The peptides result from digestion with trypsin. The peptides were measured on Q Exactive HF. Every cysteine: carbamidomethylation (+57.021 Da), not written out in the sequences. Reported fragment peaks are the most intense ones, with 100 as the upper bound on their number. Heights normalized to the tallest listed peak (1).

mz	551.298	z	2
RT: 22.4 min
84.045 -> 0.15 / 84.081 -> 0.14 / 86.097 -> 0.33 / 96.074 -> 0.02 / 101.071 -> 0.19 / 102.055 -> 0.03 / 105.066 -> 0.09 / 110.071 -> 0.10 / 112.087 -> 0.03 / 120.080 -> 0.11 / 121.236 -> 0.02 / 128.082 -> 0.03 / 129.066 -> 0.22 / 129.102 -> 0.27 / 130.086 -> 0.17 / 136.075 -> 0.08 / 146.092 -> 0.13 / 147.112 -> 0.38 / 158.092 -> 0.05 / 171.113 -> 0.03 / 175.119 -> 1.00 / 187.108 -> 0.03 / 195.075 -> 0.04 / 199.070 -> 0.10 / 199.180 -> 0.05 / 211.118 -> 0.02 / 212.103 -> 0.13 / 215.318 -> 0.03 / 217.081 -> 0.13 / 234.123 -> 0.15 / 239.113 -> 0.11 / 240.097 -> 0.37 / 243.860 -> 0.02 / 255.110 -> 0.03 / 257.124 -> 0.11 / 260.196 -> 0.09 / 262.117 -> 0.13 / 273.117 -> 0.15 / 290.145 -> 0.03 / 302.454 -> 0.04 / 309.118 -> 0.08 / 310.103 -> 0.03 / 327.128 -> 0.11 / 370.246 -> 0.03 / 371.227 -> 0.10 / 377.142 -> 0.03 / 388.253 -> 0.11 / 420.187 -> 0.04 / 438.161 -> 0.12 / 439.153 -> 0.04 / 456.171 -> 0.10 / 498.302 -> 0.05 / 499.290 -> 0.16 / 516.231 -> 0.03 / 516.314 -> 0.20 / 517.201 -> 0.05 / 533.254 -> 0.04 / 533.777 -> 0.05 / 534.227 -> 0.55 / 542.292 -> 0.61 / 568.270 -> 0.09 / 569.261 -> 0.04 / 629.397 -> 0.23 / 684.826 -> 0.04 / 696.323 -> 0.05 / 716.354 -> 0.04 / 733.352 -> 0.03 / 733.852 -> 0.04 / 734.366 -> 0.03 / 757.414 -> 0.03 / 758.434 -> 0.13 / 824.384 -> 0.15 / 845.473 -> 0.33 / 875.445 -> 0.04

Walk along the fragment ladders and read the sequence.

The neutral mass of the precursor (m/z 551.298, 2+) is 1100.581 Da.

y ladder (C-terminus first), start = water + proton (19.018):
y1 147.112: +128.094 = K
y2 260.196: +113.084 = L/I
y3 388.253: +128.057 = Q
y4 516.314: +128.061 = Q
y5 629.397: +113.083 = L/I
y6 758.434: +129.037 = E
y7 845.473: +87.039 = S
The whole peptide (MH+) lies 256.12 above the last y ion, matching possibly Q + Q

What the steps support is [256.12]SELQQLK; they leave the rest open. Any L could be I.

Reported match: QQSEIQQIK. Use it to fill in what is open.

The gap of 256.12 is QQ, calculated 256.117.
Whole peptide: calculated 1100.583 Da, measured 1100.581.

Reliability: almost certain, 99%
Annotated peaks: imm E-H2O (84.045) | imm K-NH3 (84.081) | imm L/I (86.097) | a1 (101.071) | imm E (102.055) | y1-H2O (129.102) | y1-NH3 (130.086) | y1 (147.112) | internal-SE-H2O (199.070) | internal-SE (217.081) | b2-H2O (239.113) | b2-NH3 (240.097) | b2 (257.124) | y2 (260.196) | b3-NH3 (327.128) | y3-H2O (370.246) | y3-NH3 (371.227) | y3 (388.253) | b4-NH3 (456.171) | y4-H2O (498.302) | y4-NH3 (499.290) | y4 (516.314) | precursor-H2O 2+ (542.292) | b5-H2O (568.270) | b5-NH3 (569.261) | y5 (629.397) | b6-H2O (696.323) | y6 (758.434) | b7-H2O (824.384) | y7 (845.473)